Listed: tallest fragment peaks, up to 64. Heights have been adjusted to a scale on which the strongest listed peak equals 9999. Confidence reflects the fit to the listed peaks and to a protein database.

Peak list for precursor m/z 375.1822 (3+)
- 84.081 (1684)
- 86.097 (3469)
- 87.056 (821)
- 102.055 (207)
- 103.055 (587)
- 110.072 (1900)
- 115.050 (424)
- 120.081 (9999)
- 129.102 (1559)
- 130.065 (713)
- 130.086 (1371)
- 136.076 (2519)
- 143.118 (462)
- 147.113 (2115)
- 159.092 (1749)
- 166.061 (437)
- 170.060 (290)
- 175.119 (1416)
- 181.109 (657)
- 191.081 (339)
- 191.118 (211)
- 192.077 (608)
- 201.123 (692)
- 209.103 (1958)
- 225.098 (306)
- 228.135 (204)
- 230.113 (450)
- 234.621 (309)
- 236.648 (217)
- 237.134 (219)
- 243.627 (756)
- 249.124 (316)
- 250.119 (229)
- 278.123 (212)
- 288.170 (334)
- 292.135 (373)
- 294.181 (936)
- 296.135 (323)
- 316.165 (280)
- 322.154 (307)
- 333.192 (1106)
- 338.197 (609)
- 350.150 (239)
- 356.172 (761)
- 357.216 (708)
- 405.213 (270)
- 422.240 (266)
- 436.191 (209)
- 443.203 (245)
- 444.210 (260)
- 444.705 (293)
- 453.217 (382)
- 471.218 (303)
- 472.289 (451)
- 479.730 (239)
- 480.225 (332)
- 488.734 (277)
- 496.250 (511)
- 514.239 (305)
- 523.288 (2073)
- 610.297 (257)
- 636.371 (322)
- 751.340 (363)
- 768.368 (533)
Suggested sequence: FAHSANYWK 99%
Precursor error: +0.1 ppm
Matched intensity: 63%
Bonds covered: 7 of 8
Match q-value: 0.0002
Protein match: Dipeptidyl-peptidase (PBR_0035, D8DXK2)
Matched peaks:
y1	147.113
y2	333.192
y4	610.297
y6	768.368
y7++	453.217
y8++	488.734
b3	356.172
b4	443.203
b5	514.239
y1-H2O	129.102
y1-NH3	130.086
y2-NH3	316.165
y6-NH3	751.340
y7-H2O++	444.210
y7-NH3++	444.705
y8-H2O++	479.730
y8-NH3++	480.225
a2	191.118
internal AH-CO	181.109
internal AH	209.103
internal HS	225.098
internal AHS-H2O	278.123
internal AHS	296.135
internal YW-CO	322.154
internal YW	350.150
imm. K-NH3	84.081
imm. N	87.056
imm. H	110.072
imm. F	120.081
imm. Y	136.076
imm. W	159.092

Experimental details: Sample from Segatella baroniae B14. Prevotella bryantii B14 was grown anaerobically with or without monensin (ethanol vehicle control) and sampled over 72 h for label-free proteomics. The design compares monensin-treated and control cultures across time points, with triplicate cultures. Sample details: strain: B14; material: cells; medium: M2-B. Proteins were cut into peptides with trypsin. The peptide ions were fragmented by HCD; the mass spectrometer was Q Exactive HF.